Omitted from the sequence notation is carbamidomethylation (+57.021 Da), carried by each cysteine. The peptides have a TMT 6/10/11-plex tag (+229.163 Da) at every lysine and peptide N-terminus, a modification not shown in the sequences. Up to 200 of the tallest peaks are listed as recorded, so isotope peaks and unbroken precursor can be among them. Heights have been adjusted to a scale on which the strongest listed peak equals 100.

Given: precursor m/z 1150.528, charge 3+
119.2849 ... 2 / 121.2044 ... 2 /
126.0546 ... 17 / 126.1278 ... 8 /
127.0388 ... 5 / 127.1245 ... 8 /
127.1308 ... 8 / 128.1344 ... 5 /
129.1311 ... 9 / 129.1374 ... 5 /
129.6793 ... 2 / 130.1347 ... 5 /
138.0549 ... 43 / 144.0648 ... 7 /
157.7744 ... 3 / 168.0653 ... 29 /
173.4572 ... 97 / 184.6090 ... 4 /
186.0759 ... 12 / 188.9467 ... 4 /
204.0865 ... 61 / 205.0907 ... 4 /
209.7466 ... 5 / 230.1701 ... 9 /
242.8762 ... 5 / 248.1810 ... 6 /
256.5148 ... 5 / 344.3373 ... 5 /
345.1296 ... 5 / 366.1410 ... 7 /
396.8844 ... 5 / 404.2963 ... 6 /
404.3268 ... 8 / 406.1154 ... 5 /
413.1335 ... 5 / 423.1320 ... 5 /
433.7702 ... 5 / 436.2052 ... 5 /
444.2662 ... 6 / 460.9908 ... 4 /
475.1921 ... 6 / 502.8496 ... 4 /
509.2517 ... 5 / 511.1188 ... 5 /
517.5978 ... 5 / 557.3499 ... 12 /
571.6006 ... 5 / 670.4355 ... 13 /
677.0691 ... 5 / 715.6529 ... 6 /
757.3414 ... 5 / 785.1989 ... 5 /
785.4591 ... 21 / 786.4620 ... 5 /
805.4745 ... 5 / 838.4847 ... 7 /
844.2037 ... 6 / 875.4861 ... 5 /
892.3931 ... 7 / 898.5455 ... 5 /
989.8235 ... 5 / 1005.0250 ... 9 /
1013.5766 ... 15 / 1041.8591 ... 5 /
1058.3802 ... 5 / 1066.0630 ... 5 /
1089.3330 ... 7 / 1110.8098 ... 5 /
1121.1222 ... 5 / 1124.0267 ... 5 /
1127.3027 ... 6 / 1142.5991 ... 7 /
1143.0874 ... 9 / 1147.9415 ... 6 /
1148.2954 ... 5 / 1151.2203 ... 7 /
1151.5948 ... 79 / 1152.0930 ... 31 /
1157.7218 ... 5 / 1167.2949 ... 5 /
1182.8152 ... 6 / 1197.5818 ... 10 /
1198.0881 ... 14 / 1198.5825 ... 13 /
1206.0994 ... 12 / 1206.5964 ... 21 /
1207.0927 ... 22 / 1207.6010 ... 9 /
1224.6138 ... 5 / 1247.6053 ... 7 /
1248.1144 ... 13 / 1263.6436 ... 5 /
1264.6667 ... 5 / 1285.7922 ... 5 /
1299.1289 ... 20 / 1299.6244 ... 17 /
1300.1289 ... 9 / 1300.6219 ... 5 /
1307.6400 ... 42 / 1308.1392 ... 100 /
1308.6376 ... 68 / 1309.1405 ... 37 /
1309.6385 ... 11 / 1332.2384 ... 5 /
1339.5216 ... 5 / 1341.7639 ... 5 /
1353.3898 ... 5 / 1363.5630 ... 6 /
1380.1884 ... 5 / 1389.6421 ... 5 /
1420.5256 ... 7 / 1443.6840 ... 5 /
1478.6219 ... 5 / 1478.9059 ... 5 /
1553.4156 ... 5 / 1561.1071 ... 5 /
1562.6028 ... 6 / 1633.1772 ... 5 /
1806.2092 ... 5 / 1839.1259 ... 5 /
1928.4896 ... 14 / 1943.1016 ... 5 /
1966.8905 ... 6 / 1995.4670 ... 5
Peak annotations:
- Y1++ isotope, 1308.14
- Y1++ 2nd isotope, 1308.64
- oxonium HexNAc, 204.09
- oxonium HexNAc fragment, 138.05
- Y1++, 1307.64
- Y1++ 3rd isotope, 1309.14
- oxonium HexNAc-2H2O, 168.07
- Y0++ 2nd isotope, 1207.09
- Y0++ isotope, 1206.60
- b5, 785.46
- b7, 1013.58
- b4, 670.44
- Y0++, 1206.10
- oxonium HexNAc-H2O, 186.08
- b3, 557.35
- tag reporter, 129.13
- tag ion, 230.17
- Y0++ 3rd isotope, 1207.60
- tag reporter, 127.12
- tag reporter, 126.13
- tag reporter, 127.13
- oxonium HexHexNAc, 366.14
- oxonium HexNAc fragment, 144.06
- b2, 444.27
- tag reporter, 129.14
- b5 isotope, 786.46
- tag reporter, 130.13
- y4, 509.25
- b6, 898.55
- tag reporter, 128.13
- oxonium HexNAc isotope, 205.09
Peptide call: VDLIDLDLCNSTQWYNGR with an N-glycan of about 1038 Da, composition not settled, probability 90%
Observed mass: 3448.562 Da

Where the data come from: Species: Homo sapiens. The sample: material: sperm from semen; clinical group: normal. The proteins had been digested by trypsin. Instrument: Orbitrap Fusion, HCD.